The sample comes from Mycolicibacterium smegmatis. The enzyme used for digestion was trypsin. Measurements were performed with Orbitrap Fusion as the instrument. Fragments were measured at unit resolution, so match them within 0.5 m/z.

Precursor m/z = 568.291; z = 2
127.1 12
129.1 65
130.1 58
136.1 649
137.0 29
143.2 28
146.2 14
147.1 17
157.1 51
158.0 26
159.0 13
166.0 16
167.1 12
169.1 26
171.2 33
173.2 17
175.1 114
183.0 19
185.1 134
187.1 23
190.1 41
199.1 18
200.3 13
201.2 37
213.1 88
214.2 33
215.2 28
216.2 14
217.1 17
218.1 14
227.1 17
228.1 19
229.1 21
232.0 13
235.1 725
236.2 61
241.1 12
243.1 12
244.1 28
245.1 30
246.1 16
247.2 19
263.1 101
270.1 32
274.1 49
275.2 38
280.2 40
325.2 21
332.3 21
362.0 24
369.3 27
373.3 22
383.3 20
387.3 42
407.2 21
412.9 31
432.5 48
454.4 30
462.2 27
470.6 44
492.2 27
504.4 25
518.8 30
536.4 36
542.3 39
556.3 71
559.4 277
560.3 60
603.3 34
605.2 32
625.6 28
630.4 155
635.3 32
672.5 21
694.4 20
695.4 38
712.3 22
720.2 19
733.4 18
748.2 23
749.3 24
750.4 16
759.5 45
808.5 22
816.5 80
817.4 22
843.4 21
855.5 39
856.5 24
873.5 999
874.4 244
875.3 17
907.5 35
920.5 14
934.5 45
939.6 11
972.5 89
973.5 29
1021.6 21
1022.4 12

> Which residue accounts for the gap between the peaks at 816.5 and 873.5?
That is a gap of 57.0, so it matches glycine (G) (residue mass 57.0).

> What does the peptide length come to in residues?
11 residues long.

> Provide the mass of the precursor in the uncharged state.
Evaluating 2 × (m/z − 1.00728) gives 1134.567 Da.

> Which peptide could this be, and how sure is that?
YVGGEAPSLSR, probability 99%

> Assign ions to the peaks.
175.1 [y(1) +R] | 462.2 [y(4) +SLS] | 630.4 [y(6) +AP] | 759.5 [y(7) +E] | 816.5 [y(8) +G] | 873.5 [y(9) +G] | 972.5 [y(10) +V] | 263.1 [b(2) +YV] | 542.3 [y(5)-NH3] | 855.5 [y(9)-H2O] | 235.1 [a(2)] | 817.4 [y(8) M+1] | 973.5 [y(10) M+1]

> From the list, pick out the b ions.
b2.

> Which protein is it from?
Transcription-repair-coupling factor (mfd, A0R3C5), residues 576 to 586.

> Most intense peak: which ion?
m/z 873.5 is due to y(9), that is, the last 9 residues (GGEAPSLSR), charge 1+.